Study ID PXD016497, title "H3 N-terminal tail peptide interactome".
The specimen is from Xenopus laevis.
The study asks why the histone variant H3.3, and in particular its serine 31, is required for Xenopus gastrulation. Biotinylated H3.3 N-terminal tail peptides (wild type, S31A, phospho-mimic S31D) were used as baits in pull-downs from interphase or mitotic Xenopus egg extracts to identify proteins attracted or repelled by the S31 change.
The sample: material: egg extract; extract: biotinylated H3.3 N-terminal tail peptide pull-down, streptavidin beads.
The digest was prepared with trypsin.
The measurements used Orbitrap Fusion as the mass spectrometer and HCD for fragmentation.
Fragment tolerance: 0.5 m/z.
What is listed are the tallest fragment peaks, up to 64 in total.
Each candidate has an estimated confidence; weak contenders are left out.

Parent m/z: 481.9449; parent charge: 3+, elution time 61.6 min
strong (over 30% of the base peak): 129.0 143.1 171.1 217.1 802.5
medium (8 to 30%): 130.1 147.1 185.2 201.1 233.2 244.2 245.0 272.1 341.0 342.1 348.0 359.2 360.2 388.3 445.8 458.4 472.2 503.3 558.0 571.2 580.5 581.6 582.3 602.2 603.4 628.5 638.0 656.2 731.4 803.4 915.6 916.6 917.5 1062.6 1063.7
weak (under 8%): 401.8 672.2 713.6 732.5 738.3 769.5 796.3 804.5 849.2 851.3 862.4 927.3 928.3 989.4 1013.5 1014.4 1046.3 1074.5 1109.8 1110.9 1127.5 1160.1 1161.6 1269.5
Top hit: AVNPFLAEVDKLK
Match confidence: 0.99
PTMs: none
Formula: C67H110N16O19
Intensity explained: 48%
Bonds covered: 9 of 12
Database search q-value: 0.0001
Precursor neutral mass: 1442.813 Da
Fragment ions:
- 129.0: y1-H2O+
- 143.1: a2+
- 147.1: y1+
- 171.1: b2+
- 388.3: y3+
- 401.8: y7++
- 458.4: y8++
- 503.3: y4+
- 580.5: y10++
- 628.5: y11-H2O++
- 731.4: y6+
- 732.5: y6+ isotope
- 802.5: y7+
- 803.4: y7+ isotope
- 915.6: y8+
- 1062.6: y9+
- 1063.7: y9+ isotope